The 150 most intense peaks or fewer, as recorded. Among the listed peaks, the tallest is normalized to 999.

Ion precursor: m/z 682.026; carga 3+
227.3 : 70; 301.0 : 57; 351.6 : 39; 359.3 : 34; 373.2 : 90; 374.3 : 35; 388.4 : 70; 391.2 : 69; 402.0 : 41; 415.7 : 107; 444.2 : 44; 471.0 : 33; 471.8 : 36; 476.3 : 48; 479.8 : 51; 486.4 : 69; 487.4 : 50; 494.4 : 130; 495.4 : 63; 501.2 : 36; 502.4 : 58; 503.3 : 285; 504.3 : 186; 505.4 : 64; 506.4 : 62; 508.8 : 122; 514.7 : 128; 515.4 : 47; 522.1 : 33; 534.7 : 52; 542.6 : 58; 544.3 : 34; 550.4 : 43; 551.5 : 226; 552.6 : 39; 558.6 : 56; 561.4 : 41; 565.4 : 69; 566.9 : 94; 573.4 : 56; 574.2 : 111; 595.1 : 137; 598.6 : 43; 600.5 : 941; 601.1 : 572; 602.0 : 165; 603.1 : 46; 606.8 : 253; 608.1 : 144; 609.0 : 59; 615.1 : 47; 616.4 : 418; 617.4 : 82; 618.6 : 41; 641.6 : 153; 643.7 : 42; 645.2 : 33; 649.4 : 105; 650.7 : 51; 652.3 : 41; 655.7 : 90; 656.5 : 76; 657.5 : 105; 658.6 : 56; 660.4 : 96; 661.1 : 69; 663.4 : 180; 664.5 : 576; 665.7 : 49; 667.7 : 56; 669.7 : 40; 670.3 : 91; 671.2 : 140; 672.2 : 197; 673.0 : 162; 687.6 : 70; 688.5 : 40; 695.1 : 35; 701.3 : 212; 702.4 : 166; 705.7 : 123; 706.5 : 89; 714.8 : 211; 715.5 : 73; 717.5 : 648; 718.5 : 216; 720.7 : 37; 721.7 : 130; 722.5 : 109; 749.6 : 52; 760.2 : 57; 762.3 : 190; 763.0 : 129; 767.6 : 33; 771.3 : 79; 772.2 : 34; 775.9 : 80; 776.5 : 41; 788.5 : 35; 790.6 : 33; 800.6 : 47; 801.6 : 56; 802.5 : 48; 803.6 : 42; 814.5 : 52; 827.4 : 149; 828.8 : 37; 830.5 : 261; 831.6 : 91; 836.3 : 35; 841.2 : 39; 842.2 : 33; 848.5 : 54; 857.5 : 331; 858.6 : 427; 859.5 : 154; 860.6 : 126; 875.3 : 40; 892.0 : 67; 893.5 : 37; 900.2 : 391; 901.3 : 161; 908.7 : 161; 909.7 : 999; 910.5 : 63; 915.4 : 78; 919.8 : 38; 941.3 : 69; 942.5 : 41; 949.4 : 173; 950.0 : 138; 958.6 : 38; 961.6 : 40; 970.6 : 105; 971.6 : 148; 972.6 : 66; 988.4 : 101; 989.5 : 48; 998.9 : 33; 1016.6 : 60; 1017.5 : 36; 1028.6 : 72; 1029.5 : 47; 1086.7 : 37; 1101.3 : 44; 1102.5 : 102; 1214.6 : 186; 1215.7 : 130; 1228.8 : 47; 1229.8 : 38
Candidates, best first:
1. ILPGIM(ox)GEDSGQLTLDQLK (0.99)
Theoretical neutral mass: 2043.0558 Da
Bonds covered: 12 of 18
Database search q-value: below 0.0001
Interpreted peaks: b2 227.3; y3 388.4; b5 494.4; y4 503.3; y11-H2O 2+ 600.5; b12 2+ 608.1; y5 616.4; y5 isotope 617.4; b6 641.6; b13 2+ 664.5; b14 2+ 714.8; y6 717.5; y6 isotope 718.5; y14 2+ 775.9; b8 827.4; y7 830.5; y7 isotope 831.6; y17 2+ 909.7; b9 942.5; b18 2+ 949.4; y8 958.6; y10 1102.5; b12 1214.6; b12 isotope 1215.7

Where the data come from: The study covers Bathymodiolus thermophilus and Bathymodiolus azoricus. Experimental condition: material: gill tissue. The proteins underwent trypsin digestion. Fragment m/z values are accurate only to about 0.5.